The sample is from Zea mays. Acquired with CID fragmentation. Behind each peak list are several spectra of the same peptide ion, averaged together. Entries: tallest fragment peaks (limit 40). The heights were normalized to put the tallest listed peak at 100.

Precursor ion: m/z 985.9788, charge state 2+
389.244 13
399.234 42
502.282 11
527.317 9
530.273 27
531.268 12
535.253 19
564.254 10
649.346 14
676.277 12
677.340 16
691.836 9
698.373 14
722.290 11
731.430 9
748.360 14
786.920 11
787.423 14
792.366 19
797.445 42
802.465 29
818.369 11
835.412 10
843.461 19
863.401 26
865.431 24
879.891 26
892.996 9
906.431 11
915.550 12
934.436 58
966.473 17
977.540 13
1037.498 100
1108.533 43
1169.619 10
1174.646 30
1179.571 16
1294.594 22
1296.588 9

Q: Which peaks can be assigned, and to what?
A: 1037.498 is y8 | 1108.533 is y9 | 1179.571 is y10 | 1294.594 is y11 | 879.891 is y14^2 | 399.234 is b3 | 530.273 is b4 | 677.340 is b5 | 792.366 is b6 | 863.401 is b7 | 934.436 is b8 | 502.282 is a4 | 649.346 is a5 | 835.412 is a7 | 906.431 is a8 | 531.268 is b4 M+1

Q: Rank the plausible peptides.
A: VLWMFDAAPEYLSC(+57.02)LR
Estimated confidence: 0.99

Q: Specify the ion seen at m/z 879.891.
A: You are looking at y14^2 at m/z 879.891, which corresponds to the last 14 residues (WMFDAAPEYLSCLR), charge 2+.